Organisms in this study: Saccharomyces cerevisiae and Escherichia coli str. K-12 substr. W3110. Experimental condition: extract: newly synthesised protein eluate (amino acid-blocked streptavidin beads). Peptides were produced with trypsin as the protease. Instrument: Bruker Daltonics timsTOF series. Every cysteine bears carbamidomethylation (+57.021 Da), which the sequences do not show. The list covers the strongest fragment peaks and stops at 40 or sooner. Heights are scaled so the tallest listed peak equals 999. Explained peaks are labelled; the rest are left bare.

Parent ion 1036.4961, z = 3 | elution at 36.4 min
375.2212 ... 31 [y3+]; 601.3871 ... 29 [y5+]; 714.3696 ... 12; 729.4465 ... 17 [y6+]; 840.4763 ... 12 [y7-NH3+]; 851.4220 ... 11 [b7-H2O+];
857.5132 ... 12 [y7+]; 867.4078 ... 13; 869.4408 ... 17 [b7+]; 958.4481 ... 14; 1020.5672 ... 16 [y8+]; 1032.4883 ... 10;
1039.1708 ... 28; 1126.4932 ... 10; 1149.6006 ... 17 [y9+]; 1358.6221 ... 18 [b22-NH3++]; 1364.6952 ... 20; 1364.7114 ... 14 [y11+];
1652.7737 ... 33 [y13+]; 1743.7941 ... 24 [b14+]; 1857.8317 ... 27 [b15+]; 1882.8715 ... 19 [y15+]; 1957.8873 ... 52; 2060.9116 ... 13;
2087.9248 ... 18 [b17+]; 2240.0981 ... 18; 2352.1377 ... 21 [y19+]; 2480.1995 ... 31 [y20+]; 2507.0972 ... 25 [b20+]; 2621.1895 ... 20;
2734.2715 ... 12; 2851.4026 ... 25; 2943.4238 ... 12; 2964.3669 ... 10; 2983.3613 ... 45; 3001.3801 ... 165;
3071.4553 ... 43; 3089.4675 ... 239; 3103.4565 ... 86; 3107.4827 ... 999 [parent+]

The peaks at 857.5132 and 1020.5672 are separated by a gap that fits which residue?
It works out to 163.0540, which fits tyrosine (Y) (residue mass 163.0633).

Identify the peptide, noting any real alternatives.
* EEQLQQIRAETECQNTEYQQLLDIK [99%]